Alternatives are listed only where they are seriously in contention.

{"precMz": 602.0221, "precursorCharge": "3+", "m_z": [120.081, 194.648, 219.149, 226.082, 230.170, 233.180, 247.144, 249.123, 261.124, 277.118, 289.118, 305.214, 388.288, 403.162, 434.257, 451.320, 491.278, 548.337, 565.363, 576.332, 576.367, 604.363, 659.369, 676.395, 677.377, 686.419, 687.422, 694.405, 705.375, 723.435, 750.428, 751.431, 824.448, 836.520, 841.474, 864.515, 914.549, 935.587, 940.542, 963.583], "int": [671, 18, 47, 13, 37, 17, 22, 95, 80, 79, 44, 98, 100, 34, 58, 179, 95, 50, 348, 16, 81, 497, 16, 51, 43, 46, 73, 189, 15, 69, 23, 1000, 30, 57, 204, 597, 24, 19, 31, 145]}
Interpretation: (tmtpro)-EGIFLVFENK(tmtpro) (almost certain)
PTMs: a TMTpro tag on the N-terminus and a TMTpro tag on K10; Elemental formula: C73[13C]14H136N14[15N]4O22; Theoretical neutral mass: 1803.0428 Da; Explained intensity: 90%; Bond coverage: 9 of 9; From protein: AMP deaminase (AMPD3, A0A9F5J1R5); Neutral mass: 1803.044 Da; Order taken from the database: none
Fragment matches: 451.320: y1 +K(tmtpro); 565.363: y2 +N; 694.405: y3 +E; 841.474: y4 +F; 940.542: y5 +V; 434.257: b1 +(tmtpro)-E; 491.278: b2 +G; 604.363: b3 +I; 751.431: b4 +F; 864.515: b5 +L; 963.583: b6 +V; 548.337: y2-NH3; 676.395: y3-H2O; 677.377: y3-NH3; 824.448: y4-NH3; 576.367: a3; 723.435: a4; 836.520: a5; 935.587: a6; 219.149: int VF-CO; 247.144: int VF; 249.123: int FE-CO; 277.118: int FE; 120.081: immonium F; 305.214: whole tag

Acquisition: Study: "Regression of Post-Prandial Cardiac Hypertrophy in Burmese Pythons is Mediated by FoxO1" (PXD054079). The sample is from Python bivittatus. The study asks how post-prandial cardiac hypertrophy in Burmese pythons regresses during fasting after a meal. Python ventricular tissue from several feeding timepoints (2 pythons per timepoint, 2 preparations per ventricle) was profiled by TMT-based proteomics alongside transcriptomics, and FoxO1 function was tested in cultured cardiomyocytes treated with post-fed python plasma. Experimental condition: material: heart ventricle tissue; mixed: pooled feeding timepoints (TMT multiplex). The digestion used trypsin. For these measurements the instrument was Q Exactive HF-X. Fragments with a clear isotope pattern were recalculated as singly charged ions.